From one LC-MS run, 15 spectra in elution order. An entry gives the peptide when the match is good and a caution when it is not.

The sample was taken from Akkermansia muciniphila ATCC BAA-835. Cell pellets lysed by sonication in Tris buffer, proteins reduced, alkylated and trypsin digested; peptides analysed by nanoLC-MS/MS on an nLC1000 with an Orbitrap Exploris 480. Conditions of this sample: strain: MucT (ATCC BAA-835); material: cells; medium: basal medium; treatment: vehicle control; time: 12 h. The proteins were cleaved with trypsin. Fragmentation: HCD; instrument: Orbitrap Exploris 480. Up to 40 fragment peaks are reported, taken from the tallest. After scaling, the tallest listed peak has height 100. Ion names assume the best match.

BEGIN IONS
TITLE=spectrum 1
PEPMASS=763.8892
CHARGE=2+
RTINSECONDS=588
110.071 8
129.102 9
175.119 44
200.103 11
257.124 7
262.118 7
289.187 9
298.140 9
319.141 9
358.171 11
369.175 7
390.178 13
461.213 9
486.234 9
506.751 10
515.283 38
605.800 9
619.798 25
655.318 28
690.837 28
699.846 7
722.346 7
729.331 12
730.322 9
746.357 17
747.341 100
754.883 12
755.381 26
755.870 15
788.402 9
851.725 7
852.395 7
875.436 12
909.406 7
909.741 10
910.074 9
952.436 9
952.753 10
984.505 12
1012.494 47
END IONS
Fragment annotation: 1012.494 b9, 515.283 y5, 655.318 b12^2, 690.837 b13^2, 755.381 p-NH3^2, 619.798 b11^2, 875.436 b8, 984.505 a9, 754.883 p-H2O^2, 506.751 b9^2, 129.102 y1-H2O, 298.140 internal PEA, 289.187 y3, 788.402 b7, 110.071 immonium H, 722.346 y7-NH3, 369.175 internal PEAA
Call: RVNAFAESHPEAAK (prob. 90%)
Precursor error: +0.1 ppm; Explained intensity: 46%; Residues whose order the peaks leave open: R1-E7, P10-E11

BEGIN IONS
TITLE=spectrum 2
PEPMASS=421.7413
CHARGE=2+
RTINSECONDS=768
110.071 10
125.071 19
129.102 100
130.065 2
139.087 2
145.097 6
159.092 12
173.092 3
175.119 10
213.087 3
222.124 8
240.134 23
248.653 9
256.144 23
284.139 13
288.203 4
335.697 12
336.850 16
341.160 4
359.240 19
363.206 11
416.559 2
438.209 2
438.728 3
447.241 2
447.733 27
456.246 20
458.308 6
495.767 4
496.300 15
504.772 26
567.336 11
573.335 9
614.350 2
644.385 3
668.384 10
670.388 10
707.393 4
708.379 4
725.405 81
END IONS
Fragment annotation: 359.240 y3, 335.697 y6^2, 670.388 y6, 175.119 y1, 573.335 y5, 145.097 a2, 458.308 y4, 173.092 b2
Call: TAPDVIAR (prob. 90%)
Precursor error: +2.7 ppm; Explained intensity: 13%; Residues whose order the peaks leave open: T1-A2, I6-A7
Looks chimeric with: EKPWGTAHALR [z=3] - 288.203 y2, 496.300 y4, 567.336 y5, 668.384 y6, 725.405 y7

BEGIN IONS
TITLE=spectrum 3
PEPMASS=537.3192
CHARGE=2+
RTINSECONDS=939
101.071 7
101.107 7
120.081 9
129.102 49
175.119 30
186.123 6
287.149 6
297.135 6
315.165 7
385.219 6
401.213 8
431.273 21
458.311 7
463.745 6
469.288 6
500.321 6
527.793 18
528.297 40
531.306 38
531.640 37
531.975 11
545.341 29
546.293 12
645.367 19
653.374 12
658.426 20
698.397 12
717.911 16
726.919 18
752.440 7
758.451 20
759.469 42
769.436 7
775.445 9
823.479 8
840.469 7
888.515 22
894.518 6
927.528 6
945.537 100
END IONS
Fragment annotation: 945.537 y9, 759.469 y7, 175.119 y1, 545.341 y5, 888.515 y8, 658.426 y6, 458.311 y4, 101.107 a1, 315.165 b3, 186.123 b2, 927.528 y9-H2O
Call: KGETLSVIAR (prob. 99%)
Precursor error: -0.2 ppm; Explained intensity: 39%; Residues whose order the peaks leave open: V7-A9
Looks chimeric with: RGLAATQAAVLRPER [z=3] - 401.213 y3, 469.288 b5, 698.397 b7, 769.436 b8, 840.469 b9

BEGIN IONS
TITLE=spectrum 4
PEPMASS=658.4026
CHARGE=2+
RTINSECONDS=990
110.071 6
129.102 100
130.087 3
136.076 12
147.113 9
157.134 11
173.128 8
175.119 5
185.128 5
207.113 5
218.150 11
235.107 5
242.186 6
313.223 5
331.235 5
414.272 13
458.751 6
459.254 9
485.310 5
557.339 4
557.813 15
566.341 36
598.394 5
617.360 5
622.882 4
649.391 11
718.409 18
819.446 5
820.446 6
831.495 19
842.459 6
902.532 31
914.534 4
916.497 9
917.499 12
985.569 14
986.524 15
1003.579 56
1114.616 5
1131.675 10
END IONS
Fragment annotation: 129.102 y1-H2O, 1003.579 y10, 566.341 y11^2, 902.532 y9, 831.495 y8, 718.409 y7, 985.569 b10, 414.272 b4, 157.134 a2, 218.150 y2, 649.391 p-H2O^2, 1131.675 y11, 147.113 y1, 242.186 internal LK, 185.128 b2, 331.235 y3, 485.310 b5, 617.360 y6, 313.223 b3, 598.394 b6, 622.882 y12^2, 557.339 y11-H2O^2, 914.534 b9, 130.087 y1-NH3
Call: ALKTALTNTAIAK (prob. 99%)
Precursor error: +2.7 ppm; Explained intensity: 75%; Residues whose order the peaks leave open: N8-T9

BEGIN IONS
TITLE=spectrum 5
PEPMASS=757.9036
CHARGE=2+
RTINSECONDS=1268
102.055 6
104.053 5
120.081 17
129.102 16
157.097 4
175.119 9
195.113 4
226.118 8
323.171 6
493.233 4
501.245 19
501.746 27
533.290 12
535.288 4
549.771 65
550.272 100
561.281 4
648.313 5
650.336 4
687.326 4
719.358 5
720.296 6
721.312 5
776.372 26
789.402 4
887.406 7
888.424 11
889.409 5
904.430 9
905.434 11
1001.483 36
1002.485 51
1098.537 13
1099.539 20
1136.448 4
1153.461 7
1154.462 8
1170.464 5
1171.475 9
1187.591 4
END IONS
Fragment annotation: 175.119 y1, 102.055 immonium E, 104.053 immonium M, 561.281 y5, 789.402 y7
Call: VEVNGKVIDTPGMR (prob. 60%)

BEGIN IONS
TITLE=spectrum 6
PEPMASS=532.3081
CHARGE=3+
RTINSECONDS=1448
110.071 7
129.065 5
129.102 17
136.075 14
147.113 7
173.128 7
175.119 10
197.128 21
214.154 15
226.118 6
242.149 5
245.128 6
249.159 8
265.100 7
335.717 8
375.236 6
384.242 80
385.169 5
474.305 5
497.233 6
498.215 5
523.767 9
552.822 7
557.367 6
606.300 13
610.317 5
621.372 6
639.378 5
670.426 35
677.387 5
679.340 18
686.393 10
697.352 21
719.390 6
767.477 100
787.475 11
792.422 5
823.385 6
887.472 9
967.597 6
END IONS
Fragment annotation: 767.477 y8, 384.242 y8^2, 670.426 y7, 197.128 internal PV, 697.352 b7-H2O, 129.102 y1-H2O, 214.154 a2, 335.717 y7^2, 147.113 y1, 967.597 y10, 497.233 b5-H2O, 610.317 b6-H2O, 242.149 b2, 129.065 internal AG, 498.215 b5-NH3, 677.387 y14^2, 474.305 y5
Call: QIADSLSIPPVKAGAK (prob. 90%)
Precursor error: -4.1 ppm; Explained intensity: 65%; Residues whose order the peaks leave open: Q1-I2, A3-L6, S7-I8, P10-V11, K12-A15

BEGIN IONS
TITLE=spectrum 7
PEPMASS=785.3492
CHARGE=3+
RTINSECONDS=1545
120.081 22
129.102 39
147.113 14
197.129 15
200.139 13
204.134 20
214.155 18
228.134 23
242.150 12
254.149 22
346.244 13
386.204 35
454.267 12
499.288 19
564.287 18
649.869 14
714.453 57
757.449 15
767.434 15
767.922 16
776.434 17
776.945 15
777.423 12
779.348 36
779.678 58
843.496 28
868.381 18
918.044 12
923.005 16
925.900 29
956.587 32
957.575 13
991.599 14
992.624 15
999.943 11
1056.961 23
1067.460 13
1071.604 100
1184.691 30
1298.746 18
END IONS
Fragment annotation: 779.678 p-NH3^3, 129.102 y1-H2O, 779.348 p-H2O^3, 925.900 y16^2, 1056.961 y18^2, 120.081 immonium F, 204.134 y2, 214.155 a2, 868.381 y15^2, 147.113 y1, 242.150 b2
Call: QLDFDDETGYRNHCVELDGK (prob. 90%)
Precursor error: -1.0 ppm; Explained intensity: 31%; Residues whose order the peaks leave open: Q1-L2, D3-F4, D6-D18
Looks chimeric with: ASLNIDLEPTAVAKK [z=2] - 346.244 y3, 386.204 b4, 499.288 b5, 714.453 y7, 843.496 y8, 1071.604 y10, 1184.691 y11

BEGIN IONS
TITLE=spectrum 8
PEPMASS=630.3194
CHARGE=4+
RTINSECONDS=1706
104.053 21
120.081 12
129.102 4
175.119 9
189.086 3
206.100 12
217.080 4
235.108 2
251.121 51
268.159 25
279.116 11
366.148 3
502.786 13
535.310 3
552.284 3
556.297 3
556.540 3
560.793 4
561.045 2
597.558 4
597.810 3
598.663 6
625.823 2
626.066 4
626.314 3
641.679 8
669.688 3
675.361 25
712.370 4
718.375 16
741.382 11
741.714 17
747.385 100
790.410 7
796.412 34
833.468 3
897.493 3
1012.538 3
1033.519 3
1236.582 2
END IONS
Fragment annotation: 747.385 y19^3, 251.121 a2, 796.412 y20^3, 268.159 y4^2, 675.361 y17^3, 104.053 immonium M, 718.375 y18^3, 502.786 y9^2, 120.081 immonium F, 279.116 b2, 175.119 y1, 641.679 y16^3, 598.663 y15^3, 560.793 y19^4, 597.558 y20^4, 217.080 internal SE, 626.066 p-NH3^4, 597.810 y20^4+i, 189.086 internal SE-CO, 535.310 y4, 626.314 p-NH3^4+i, 1012.538 y17^2, 366.148 b3, 897.493 y15^2, 833.468 y14^2, 235.108 internal FS, 561.045 y19^4+i
Call: MFSETEQYKVRDIGLADFGRR (prob. 99%)
Precursor error: +2.0 ppm; Explained intensity: 83%; Residues whose order the peaks leave open: Y8-D12, I13-D17, F18-R20

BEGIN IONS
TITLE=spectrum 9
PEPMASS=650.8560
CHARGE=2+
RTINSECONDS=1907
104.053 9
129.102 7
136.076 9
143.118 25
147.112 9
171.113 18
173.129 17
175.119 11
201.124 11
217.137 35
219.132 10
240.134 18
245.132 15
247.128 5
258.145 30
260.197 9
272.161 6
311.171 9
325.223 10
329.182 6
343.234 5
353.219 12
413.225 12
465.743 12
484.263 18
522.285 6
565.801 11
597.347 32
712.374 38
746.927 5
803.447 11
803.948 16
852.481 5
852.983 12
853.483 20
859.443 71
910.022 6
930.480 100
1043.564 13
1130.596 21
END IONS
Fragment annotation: 930.480 y8, 859.443 y7, 712.374 y6, 597.347 y5, 258.145 b3, 143.118 a2, 1130.596 y10, 171.113 b2, 484.263 y4, 240.134 b3-H2O, 173.129 internal LS-CO, 1043.564 y9, 353.219 b4-H2O, 413.225 y3, 465.743 y8^2, 565.801 y10^2, 201.124 internal LS, 175.119 y1, 522.285 y9^2, 272.161 internal SIA
Call: GLSIAFDLATHR (prob. 99%)
Precursor error: +3.0 ppm; Explained intensity: 69%; Residues whose order the peaks leave open: G1-L2, T10-H11

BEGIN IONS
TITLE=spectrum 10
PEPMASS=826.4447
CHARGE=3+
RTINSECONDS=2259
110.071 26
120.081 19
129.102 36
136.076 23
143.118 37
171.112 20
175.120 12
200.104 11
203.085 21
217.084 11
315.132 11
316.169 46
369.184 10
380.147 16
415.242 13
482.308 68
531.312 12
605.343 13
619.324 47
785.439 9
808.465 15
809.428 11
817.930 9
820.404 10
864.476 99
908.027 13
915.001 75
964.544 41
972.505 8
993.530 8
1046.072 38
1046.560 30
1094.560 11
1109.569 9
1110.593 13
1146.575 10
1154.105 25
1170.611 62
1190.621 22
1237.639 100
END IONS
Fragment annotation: 864.476 y14^2, 915.001 y15^2, 964.544 y16^2, 1046.072 y17^2, 143.118 a2, 129.102 y1-H2O, 1154.105 y19^2, 136.076 immonium Y, 171.112 b2, 380.147 internal SEY, 1110.593 y18^2, 369.184 b4-H2O
Call: GISEYVTPEQWEQLTATLRKK (prob. 90%)
Precursor error: +6.5 ppm; Explained intensity: 40%; Residues whose order the peaks leave open: G1-I2, P8-K21

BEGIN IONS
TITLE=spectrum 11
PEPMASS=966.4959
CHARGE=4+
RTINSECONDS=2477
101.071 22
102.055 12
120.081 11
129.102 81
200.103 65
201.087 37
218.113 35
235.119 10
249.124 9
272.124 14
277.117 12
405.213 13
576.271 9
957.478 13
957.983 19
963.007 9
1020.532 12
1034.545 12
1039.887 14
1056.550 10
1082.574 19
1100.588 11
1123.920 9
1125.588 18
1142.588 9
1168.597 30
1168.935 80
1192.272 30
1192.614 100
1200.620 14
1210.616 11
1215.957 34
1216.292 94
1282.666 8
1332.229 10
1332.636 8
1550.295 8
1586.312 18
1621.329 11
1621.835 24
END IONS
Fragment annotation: 1192.614 b32^3+i, 1216.292 b33^3+i, 1168.935 b31^3+i, 200.103 y2-H2O, 201.087 y2-NH3, 218.113 y2, 1215.957 b33^3, 1192.272 b32^3, 1168.597 b31^3, 101.071 immonium Q, 1082.574 b29^3, 1125.588 b30^3, 1039.887 b28^3, 272.124 y3-NH3, 405.213 b3, 102.055 immonium E, 277.117 b2, 120.081 immonium F, 249.124 a2, 576.271 b10^2, 1142.588 y21^2, 1550.295 b28-H2O^2
Call: FEKPGNYSIDLTVDGELASRVPFRVVQVQEEAAQA (prob. 90%)
Precursor error: +0.2 ppm; Explained intensity: 70%; Residues whose order the peaks leave open: F1-E2, P4-D10, L11-D14, G15-V28, Q34-A35

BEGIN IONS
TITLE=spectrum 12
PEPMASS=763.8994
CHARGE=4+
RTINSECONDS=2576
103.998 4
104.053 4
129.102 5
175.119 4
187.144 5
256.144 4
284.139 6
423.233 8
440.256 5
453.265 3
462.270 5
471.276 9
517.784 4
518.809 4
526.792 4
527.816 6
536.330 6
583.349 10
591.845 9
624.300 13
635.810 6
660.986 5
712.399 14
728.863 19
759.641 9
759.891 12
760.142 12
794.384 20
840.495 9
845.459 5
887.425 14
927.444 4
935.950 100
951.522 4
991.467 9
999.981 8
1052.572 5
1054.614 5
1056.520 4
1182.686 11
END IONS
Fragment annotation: 935.950 y16^2, 794.384 y14^2, 728.863 y13^2, 887.425 y15^2, 712.399 b6, 624.300 y16^3, 759.891 p-NH3^4+i, 760.142 p-NH3^4+2i, 1182.686 b10, 591.845 b10^2, 759.641 p-NH3^4, 991.467 y17-NH3^2, 840.495 b7, 471.276 b8^2, 423.233 y8^2, 999.981 y17^2, 527.816 b9^2, 635.810 y11^2, 284.139 internal PW, 845.459 y8, 462.270 b8-H2O^2, 104.053 immonium M, 175.119 y1, 518.809 b9-H2O^2, 927.444 y16-NH3^2, 1056.520 y18^2, 256.144 internal PW-CO
Call: IAREIEKTLQPWMSVFYDETGAVGRR (prob. 90%)
Precursor error: +2.8 ppm; Explained intensity: 84%; Residues whose order the peaks leave open: I1-E6, S14-V15, F16-D18, E19-R25

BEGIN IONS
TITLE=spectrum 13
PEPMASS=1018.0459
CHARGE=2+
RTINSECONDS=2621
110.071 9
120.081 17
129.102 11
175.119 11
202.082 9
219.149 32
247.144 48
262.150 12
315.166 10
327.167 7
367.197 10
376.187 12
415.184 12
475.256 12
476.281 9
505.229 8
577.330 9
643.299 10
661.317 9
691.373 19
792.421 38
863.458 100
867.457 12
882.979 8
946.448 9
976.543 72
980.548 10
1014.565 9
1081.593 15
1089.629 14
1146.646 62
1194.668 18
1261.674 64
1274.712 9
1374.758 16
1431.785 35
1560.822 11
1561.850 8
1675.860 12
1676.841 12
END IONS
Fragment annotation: 863.458 y8, 976.543 y9, 1261.674 y12, 1146.646 y11, 247.144 b2, 792.421 y7, 1431.785 y14, 219.149 a2, 691.373 y6, 120.081 immonium F, 1374.758 y13, 1089.629 y10, 376.187 internal FLD, 415.184 internal LDEG, 1675.860 y16, 475.256 b4, 262.150 y2, 1560.822 y15, 175.119 y1, 476.281 y4, 577.330 y5, 661.317 b6, 946.448 b9, 505.229 internal FLDE
Call: VFLDEGLDGLIATNTTLSR (prob. 90%)
Precursor error: +6.8 ppm; Explained intensity: 79%; Residues whose order the peaks leave open: V1-F2, T16-L17
Looks chimeric with: NSLPTQSILTITSNVVYGK [z=2] - 202.082 b2, 315.166 b3, 367.197 y3, 867.457 y8, 980.548 y9, 1081.593 y10, 1194.668 y11

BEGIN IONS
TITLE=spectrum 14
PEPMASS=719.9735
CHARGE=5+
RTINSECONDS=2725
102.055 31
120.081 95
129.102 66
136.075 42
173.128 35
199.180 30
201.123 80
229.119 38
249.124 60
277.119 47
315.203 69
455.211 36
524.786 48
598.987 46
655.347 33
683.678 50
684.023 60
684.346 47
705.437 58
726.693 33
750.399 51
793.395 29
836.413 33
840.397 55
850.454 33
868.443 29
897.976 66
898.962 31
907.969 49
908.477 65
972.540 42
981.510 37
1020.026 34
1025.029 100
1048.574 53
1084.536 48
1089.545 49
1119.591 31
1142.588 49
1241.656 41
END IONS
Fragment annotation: 1025.029 y17^2, 120.081 immonium F, 201.123 internal TV, 129.102 y1-H2O, 908.477 y15^2+i, 705.437 b6, 1048.574 b9, 750.399 y12^2, 683.678 y17^3, 907.969 y15^2, 1089.545 y18^2, 524.786 b9^2, 972.540 y8, 136.075 immonium Y, 229.119 internal LD, 981.510 y16^2, 173.128 internal TV-CO, 726.693 y18^3, 850.454 y14^2, 102.055 immonium E, 898.962 y15-H2O^2, 1119.591 b10
Call: VILHELLDDAADLESFDTVHNYIAEDQIIRK (prob. 90%)
Precursor error: +2.9 ppm; Explained intensity: 58%; Residues whose order the peaks leave open: V1-L6, L7-D9, A11-L13, T18-V19, H20-I23, A24-K31
Looks chimeric with: FEAQQHVPFPLDEVVWDYHLLPAK [z=4] - 277.119 b2, 315.203 y3, 840.397 b7, 1142.588 y9, 1241.656 y10

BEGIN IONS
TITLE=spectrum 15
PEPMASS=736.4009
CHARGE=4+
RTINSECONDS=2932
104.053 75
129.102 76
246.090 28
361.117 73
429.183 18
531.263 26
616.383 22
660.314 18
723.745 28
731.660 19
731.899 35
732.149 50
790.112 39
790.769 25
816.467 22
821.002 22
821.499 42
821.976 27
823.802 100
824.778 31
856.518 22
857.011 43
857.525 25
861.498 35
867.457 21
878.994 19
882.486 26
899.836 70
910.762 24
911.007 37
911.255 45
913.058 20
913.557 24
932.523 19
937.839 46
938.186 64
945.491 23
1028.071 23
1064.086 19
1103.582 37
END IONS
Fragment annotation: 823.802 y22^3, 104.053 immonium M, 361.117 b3, 899.836 y24^3, 732.149 p-NH3^4, 937.839 y25^3, 790.112 y21^3, 1103.582 y10, 731.899 p-H2O^4, 861.498 y23^3, 246.090 b2, 821.976 y15^2, 945.491 y8, 1028.071 y18^2, 616.383 y5, 816.467 y7, 1064.086 b19^2
Call: MNDITSILHQFKKGLLSAEEAAEKIR (prob. 90%)
Precursor error: +1.7 ppm; Explained intensity: 51%; Residues whose order the peaks leave open: S6-L8, H9-F11, K12-L16, S17-A18, E20-A21, A22-R26